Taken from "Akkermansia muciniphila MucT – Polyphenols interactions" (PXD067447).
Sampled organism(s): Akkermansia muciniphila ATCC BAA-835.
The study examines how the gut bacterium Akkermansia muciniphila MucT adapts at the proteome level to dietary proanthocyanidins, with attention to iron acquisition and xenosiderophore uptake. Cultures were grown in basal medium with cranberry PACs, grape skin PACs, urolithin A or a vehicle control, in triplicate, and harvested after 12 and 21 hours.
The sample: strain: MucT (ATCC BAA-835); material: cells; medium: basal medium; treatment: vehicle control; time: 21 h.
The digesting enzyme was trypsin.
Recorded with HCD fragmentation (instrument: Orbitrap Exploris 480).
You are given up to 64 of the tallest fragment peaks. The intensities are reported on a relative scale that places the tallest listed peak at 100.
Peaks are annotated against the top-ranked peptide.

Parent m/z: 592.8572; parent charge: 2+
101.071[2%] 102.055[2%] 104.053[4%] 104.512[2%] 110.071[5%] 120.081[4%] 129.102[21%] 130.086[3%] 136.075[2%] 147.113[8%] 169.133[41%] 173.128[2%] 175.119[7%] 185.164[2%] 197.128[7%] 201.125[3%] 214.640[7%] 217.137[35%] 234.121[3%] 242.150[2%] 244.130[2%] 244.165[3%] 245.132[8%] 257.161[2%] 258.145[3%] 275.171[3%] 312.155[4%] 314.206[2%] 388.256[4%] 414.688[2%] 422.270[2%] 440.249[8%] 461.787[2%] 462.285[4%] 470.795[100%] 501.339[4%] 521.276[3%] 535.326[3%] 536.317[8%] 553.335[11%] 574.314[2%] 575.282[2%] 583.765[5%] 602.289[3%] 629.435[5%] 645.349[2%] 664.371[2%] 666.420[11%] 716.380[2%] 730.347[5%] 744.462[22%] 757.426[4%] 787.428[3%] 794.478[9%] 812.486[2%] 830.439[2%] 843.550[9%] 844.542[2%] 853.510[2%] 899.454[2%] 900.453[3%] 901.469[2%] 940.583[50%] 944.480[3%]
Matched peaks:
- y1, 147.113
- y2, 275.171
- y3, 388.256
- y4, 501.339
- y5, 629.435
- y6, 744.462
- y7^2+, 422.270
- y8, 940.583
- y8^2+, 470.795
- y9^2+, 536.317
- b2, 245.132
- y1-18, 129.102
- y1-17, 130.086
- y2-18, 257.161
- y2-17, 258.145
- y8-18^2+, 461.787
- y8-17^2+, 462.285
- a2, 217.137
- int. PV-28, 169.133
- int. PV, 197.128
- int. IQ, 242.150
- int. DK, 244.130
- int. PVD, 312.155
- int. PVDK, 440.249
- int. PVDKI, 553.335
- int. PVDKII, 666.420
- imm. Q, 101.071
- imm. M, 104.053
Candidates, best first:
* LMPVDKIIQK: confident, 99%
Modified residues: none
Elemental formula: C54H97N13O14S
Monoisotopic mass: 1183.6999 Da
Bond coverage: 9 of 9
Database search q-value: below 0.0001
Precursor neutral mass: 1183.700 Da